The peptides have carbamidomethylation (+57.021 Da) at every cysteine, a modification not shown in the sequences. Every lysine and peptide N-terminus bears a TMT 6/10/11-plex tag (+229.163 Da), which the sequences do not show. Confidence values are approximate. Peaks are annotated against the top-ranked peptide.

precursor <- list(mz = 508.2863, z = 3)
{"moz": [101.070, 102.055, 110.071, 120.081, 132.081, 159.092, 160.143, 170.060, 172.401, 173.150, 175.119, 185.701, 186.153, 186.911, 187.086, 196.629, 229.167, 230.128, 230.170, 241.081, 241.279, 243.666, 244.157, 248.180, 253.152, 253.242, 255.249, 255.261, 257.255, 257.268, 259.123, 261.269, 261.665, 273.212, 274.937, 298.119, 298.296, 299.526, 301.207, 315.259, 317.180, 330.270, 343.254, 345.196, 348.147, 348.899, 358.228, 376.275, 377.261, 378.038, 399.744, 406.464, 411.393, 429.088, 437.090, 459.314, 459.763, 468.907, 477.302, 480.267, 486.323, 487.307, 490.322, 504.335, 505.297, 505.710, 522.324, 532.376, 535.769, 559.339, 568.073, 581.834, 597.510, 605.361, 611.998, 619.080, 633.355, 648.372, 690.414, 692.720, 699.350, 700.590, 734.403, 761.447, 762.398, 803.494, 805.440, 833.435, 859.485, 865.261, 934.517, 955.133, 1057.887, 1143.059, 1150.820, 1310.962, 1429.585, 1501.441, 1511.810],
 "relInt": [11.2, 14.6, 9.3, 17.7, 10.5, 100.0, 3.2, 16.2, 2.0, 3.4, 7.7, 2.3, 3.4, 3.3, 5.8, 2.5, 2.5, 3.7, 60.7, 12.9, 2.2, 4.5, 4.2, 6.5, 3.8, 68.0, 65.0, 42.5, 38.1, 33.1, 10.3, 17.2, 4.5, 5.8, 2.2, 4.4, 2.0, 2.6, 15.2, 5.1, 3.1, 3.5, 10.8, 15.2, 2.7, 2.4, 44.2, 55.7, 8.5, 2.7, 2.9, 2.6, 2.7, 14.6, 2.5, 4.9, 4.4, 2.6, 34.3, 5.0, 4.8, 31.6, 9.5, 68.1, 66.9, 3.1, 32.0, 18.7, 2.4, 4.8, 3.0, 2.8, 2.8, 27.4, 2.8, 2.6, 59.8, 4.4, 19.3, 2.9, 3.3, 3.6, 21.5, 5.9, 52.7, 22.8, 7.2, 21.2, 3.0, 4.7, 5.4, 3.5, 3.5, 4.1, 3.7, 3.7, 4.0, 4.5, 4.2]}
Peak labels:
y1 +K	376.275
y2 +Q	504.335
y3 +W	690.414
y4 +A	761.447
b1 +A	301.207
b2 +G	358.228
b3 +F	505.297
b4 +Q	633.355
b5 +E	762.398
b6 +A	833.435
y2-H2O	486.323
y2-NH3	487.307
y2-NH3++	244.157
a1	273.212
a3	477.302
a4	605.361
a5	734.403
a6	805.440
imm(Q)	101.070
imm(E)	102.055
imm(F)	120.081
imm(W)	159.092
whole tag	230.170
Matches:
1. AGFQEAWQK	near certain
PTMs: only the fixed ones
Elemental formula: C65[13C]8H109N15[15N]2O18
Theoretical neutral mass: 1521.8346 Da
Matched intensity: 53%
Backbone bonds with an ion: 8 of 8
Protein match: Hemoglobin subunit epsilon 1 (A0A3Q2D152)
Taxon: Cyprinodon variegatus
Neutral mass: 1521.837 Da
Specificity: one end was not made by the enzyme
Order taken from the database: none

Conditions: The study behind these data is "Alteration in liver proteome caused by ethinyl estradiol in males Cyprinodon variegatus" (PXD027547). organism=Cyprinodon variegatus. Experimental condition: run type: fraction series; material: liver; sex: male; TMT mix: 5 ethinyl estradiol 100 ng/L pools and 5 solvent control (DMSO) pools; time: 7 days exposure. Cleavage enzyme: trypsin. Spectra were acquired on LTQ Orbitrap Elite.